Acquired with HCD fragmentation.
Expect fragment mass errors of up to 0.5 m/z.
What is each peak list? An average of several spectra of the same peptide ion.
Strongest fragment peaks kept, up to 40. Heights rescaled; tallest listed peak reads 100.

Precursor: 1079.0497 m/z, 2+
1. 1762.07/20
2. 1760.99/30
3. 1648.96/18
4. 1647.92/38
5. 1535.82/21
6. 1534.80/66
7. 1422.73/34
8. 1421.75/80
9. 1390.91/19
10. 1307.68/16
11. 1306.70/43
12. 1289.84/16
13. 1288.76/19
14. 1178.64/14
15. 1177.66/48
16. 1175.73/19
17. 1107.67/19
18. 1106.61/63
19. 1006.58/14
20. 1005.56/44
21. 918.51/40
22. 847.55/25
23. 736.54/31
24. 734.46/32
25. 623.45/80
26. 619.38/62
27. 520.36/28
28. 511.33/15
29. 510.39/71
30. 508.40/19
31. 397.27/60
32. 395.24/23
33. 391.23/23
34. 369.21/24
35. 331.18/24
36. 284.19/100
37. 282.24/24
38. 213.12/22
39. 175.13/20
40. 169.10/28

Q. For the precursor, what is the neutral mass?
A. With 1.00728 as the proton mass, (m/z − 1.00728) × 2 = 2156.085 Da.

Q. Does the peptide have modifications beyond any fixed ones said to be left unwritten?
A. No modifications to list.

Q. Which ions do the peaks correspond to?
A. 175.13 y1 +R, 391.23 y3 +SE, 520.36 y4 +E, 619.38 y5 +V, 734.46 y6 +D, 847.55 y7 +L, 918.51 y8 +A, 1005.56 y9 +S, 1106.61 y10 +T, 1177.66 y11 +A, 1306.70 y12 +E, 1421.75 y13 +D, 1534.80 y14 +L, 1647.92 y15 +L, 1760.99 y16 +L, 213.12 b2 +DP, 284.19 b3 +A, 397.27 b4 +I, 510.39 b5 +L, 623.45 b6 +L, 736.54 b7 +L, 1288.76 y12-18, 369.21 a4, 511.33 b5 13C, 1006.58 y9 13C, 1107.67 y10 13C, 1178.64 y11 13C, 1289.84 y12-18 13C, 1307.68 y12 13C, 1422.73 y13 13C, 1535.82 y14 13C, 1648.96 y15 13C, 1762.07 y16 13C

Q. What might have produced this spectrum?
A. DPAILLLDEATSALDVESER (0.99)

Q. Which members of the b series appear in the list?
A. b2, b3, b4, b5, b6 and b7.

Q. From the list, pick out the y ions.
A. y1, y3, y4, y5, y6, y7, y8, y9, y10, y11, y12, y13, y14, y15 and y16.

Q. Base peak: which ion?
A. m/z 284.19, ion b3, the first 3 residues (DPA), charge 1+.

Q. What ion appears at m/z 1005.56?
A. m/z 1005.56 is labelled y9, which refers to the last 9 residues (SALDVESER), charge 1+.